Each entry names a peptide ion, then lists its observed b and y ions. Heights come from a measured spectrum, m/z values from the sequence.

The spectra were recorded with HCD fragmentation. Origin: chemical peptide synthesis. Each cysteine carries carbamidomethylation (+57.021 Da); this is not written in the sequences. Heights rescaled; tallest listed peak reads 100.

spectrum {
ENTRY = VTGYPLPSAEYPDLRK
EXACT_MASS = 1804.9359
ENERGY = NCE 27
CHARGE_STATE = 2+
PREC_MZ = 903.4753
201.123 / 12% (b2)
258.145 / 9% (b3)
416.298 / 19% (y3)
421.208 / 9% (b4)
518.261 / 5% (b5)
588.306 / 51% (y10^2)
628.378 / 12% (y5)
631.345 / 14% (b6)
644.848 / 2% (y11^2)
693.375 / 56% (y12^2)
774.906 / 9% (y13^2)
791.441 / 9% (y6)
803.417 / 12% (y14^2)
853.941 / 7% (y15^2)
920.484 / 7% (y7)
991.521 / 5% (y8)
1078.553 / 5% (y9)
1175.605 / 100% (y10)
1288.690 / 9% (y11)
1385.742 / 81% (y12)
1605.827 / 5% (y14)
}

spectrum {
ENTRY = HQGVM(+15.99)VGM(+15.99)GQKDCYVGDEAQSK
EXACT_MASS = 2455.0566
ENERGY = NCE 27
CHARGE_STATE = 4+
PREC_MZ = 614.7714
147.113 / 2% (y1)
234.145 / 6% (y2)
266.125 / 5% (b2)
285.129 / 14% (b5^2)
334.663 / 2% (b6^2)
362.203 / 4% (y3)
363.174 / 10% (b7^2)
367.669 / 1% (y7^2)
417.204 / 5% (y8^2)
422.215 / 14% (b4)
433.241 / 10% (y4)
436.691 / 5% (b8^2)
487.541 / 2% (b13^3)
562.283 / 12% (y5)
569.250 / 20% (b5)
650.792 / 6% (b12^2)
668.318 / 10% (b6)
677.310 / 12% (y6)
700.312 / 1% (y12^2)
725.340 / 8% (b7)
730.808 / 26% (b13^2)
734.332 / 100% (y7)
792.852 / 5% (y14^2)
812.339 / 18% (b14^2)
833.400 / 19% (y8)
866.369 / 7% (y15^2)
872.375 / 4% (b8)
894.880 / 7% (y16^2)
929.397 / 2% (b9)
1057.455 / 6% (b10)
}

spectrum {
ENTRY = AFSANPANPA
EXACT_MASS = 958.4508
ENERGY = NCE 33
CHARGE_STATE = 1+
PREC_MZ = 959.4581
187.108 / 65% (y2)
219.113 / 30% (b2)
301.151 / 55% (y3)
306.145 / 29% (b3)
372.188 / 4% (y4)
377.182 / 10% (b4)
469.241 / 100% (y5)
491.225 / 44% (b5)
583.283 / 4% (y6)
588.278 / 25% (b6)
659.315 / 36% (b7)
773.358 / 19% (b8)
}